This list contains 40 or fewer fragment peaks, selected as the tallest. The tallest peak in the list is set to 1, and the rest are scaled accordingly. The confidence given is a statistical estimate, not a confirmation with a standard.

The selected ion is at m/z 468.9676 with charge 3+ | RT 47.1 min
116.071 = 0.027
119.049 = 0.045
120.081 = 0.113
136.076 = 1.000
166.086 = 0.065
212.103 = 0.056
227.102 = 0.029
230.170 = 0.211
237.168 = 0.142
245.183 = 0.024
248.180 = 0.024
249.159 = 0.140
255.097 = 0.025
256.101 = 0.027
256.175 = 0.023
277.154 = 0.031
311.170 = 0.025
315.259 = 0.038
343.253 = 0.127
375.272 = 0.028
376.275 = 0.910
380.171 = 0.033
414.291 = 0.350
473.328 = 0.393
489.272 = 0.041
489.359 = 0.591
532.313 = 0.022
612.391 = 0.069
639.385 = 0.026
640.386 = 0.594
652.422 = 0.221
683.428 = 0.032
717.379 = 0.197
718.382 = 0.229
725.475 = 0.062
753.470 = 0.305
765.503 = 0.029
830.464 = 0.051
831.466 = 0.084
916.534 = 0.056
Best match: (tmt)-IAPELYLK(tmt) (99%)
Modified residues: a TMT 6/10/11-plex tag on the N-terminus and a TMT 6/10/11-plex tag on K8 | Calculated monoisotopic mass: 1403.8794 Da | Intensity explained: 74% | Cleavages seen: 6 of 7 | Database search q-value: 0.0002 | Protein: Lysine--tRNA ligase (lysS, A0ABX6NL36) | Residues: 234-241 | Species: Oceanidesulfovibrio marinus | Measured neutral mass: 1403.881 Da
Explained peaks:
- y1, 376.275
- y2, 489.359
- y2^2, 245.183
- y3, 652.422
- y4, 765.503
- b1, 343.253
- b2, 414.291
- b4, 640.386
- b5, 753.470
- b6, 916.534
- a1, 315.259
- a4, 612.391
- a5, 725.475
- PE internal, 227.102
- LY-CO internal, 249.159
- LY internal, 277.154
- immonium Y, 136.076
- cleaved tag, 230.170

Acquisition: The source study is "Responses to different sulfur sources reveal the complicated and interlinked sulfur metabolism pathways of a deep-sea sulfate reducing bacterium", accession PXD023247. The sample is from Oceanidesulfovibrio marinus. The sample: run type: fraction series; strain: CS1; material: cells. Protein digestion was performed with trypsin. Instrument = Q Exactive Plus; fragmentation = HCD.